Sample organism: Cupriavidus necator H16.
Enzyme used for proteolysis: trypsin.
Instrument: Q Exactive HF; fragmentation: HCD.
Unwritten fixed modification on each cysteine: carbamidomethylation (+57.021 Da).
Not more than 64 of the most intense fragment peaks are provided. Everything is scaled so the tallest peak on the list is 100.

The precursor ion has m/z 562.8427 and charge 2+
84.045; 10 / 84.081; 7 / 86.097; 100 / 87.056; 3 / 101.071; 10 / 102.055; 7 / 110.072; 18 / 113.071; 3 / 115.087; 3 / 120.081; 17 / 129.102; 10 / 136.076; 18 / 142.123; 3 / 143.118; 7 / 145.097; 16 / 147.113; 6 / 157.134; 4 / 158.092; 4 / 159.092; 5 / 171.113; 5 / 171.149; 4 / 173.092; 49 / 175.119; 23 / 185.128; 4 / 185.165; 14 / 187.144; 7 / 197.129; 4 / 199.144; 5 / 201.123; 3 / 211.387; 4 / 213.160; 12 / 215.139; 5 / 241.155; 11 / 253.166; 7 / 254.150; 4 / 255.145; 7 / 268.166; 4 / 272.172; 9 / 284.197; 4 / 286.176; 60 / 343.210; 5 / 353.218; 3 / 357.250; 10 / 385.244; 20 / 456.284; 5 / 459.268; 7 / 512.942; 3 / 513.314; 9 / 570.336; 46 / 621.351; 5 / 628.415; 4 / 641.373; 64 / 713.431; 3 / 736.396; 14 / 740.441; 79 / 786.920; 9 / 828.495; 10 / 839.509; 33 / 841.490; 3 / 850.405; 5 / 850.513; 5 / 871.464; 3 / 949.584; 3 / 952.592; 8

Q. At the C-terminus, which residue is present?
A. R, that is, arginine.

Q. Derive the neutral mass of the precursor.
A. Multiplying (m/z − 1.00728) by 2 gives a neutral mass of 1123.671 Da.

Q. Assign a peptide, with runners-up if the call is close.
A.
- TALVVAGGLAPR (prob. 99%)

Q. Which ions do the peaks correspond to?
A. immonium L/I at 86.097 | int. VA-28 at 143.118 | a2 at 145.097 | int. AL-28 at 157.134 | y1-17 at 158.092 | int. VA at 171.113 | int. VV-28 at 171.149 | b2 at 173.092 | y1 at 175.119 | int. AL at 185.128 | int. LV-28 at 185.165 | int. VV at 199.144 | int. LV at 213.160 | y2-17 at 255.145 | b3-18 at 268.166 | y2 at 272.172 | int. ALV at 284.197 | b3 at 286.176 | y3 at 343.210 | a4 at 357.250 | b4 at 385.244 | y5 at 513.314 | y6 at 570.336 | y7 at 641.373 | y8 at 740.441 | y9 at 839.509 | y10 at 952.592

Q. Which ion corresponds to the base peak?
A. m/z: 86.097 | Ion: immonium L/I | Description: the immonium ion of leucine or isoleucine